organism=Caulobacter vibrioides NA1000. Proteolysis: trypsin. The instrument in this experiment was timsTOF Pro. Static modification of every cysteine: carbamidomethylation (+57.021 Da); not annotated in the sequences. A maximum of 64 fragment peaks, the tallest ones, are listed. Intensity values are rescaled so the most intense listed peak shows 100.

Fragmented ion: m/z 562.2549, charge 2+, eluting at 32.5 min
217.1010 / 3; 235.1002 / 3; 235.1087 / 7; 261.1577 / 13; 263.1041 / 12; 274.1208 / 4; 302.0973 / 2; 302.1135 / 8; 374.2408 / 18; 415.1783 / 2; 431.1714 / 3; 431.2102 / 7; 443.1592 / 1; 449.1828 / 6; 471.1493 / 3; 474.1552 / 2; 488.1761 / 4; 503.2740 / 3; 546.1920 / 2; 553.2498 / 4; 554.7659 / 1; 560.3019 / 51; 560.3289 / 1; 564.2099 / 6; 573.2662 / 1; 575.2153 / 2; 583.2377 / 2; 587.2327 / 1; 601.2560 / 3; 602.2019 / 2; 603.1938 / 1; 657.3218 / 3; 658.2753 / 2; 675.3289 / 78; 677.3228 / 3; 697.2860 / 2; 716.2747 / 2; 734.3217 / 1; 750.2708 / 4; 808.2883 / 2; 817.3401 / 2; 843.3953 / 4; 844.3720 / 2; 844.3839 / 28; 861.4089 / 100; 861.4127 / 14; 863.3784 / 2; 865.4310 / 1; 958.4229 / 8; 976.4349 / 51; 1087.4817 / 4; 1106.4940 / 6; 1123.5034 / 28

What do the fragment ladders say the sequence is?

The neutral mass is 1122.495 Da for the 2+ precursor at m/z 562.2549.

y series (read from the C-terminus; start 19.018, water plus a proton):
y(n) 261.1577: +242.1399 = possibly E + L/I, or K + N
y(n) 374.2408: +113.0831 = L/I
y(n) 503.2740: +129.0332 = E
y(n) 560.3019: +57.0279 = G
y(n) 675.3289: +115.0270 = D
y(n) 861.4089: +186.0800 = W
y(n) 976.4349: +115.0260 = D
The last y ion falls 147.07 short of MH+, which corresponds to F

Reading from the N-terminal end, the b series starts at a proton (1.007):
b2 263.1041: +262.0968 = possibly D + F, or M + M
b3 449.1828: +186.0787 = W
b4 564.2099: +115.0271 = D
b(n) 750.2708: +186.0609 = possibly W, or A + D, or E + G

What the steps support is FDWDGEL<242.1399>; they leave the rest open. Any L could be I.

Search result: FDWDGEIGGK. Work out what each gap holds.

242.1399: GGK, 242.138 by calculation
The whole peptide comes to 1122.498 Da, against 1122.495 measured.

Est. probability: 99%
Marked peaks:
- 261.1577: y3
- 374.2408: y4
- 503.2740: y5
- 560.3019: y6
- 675.3289: y7
- 861.4089: y8
- 431.2102: y8++
- 976.4349: y9
- 263.1041: b2
- 449.1828: b3
- 564.2099: b4
- 750.2708: b6
- 657.3218: y7-H2O
- 843.3953: y8-H2O
- 844.3839: y8-NH3
- 958.4229: y9-H2O
- 431.1714: b3-H2O
- 546.1920: b4-H2O
- 235.1087: a2
- 553.2498: p-H2O++
- 1123.5034: p
- 274.1208: internal DW-CO
- 302.0973: internal DGE
- 302.1135: internal DW
- 488.1761: internal WDGE